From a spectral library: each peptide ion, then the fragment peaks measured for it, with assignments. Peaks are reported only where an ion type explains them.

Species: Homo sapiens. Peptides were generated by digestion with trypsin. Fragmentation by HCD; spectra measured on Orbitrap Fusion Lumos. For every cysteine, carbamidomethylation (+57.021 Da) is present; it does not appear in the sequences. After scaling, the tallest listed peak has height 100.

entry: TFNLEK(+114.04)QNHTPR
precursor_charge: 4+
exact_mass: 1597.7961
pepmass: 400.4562
Mz: [175.119,221.128,249.123,255.144,262.119,272.172,363.167,373.219,497.766,510.280,553.279,562.286,618.828,624.322,752.380]
i: [31,100,16,10,16,56,9,31,17,24,17,16,13,25,28]
label: ["y_1","a_2","b_2","y_2-NH3","int FN","y_2","b_3","y_3","y_7²⁺","y_4","y_8-H2O²⁺","y_8²⁺","y_9²⁺","y_5","y_6"]
Probability correct: 99%

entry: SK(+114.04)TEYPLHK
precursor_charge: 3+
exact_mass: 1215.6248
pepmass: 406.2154
Mz: [129.102,130.086,136.075,147.112,203.103,231.096,247.657,251.151,266.162,284.172,330.179,348.203,397.258,431.222,494.308,542.251,657.371,887.468]
i: [54,7,100,23,12,9,17,16,24,48,10,16,12,8,59,8,25,7]
label: ["y_1-H2O","y_1-NH3","imm. Y","y_1","int TE-CO","int TE","y_4²⁺","int LH","y_2-H2O","y_2","b_2","int PLH","y_3","b_3","y_4","b_4-H2O","y_5","y_7"]
Probability correct: 99%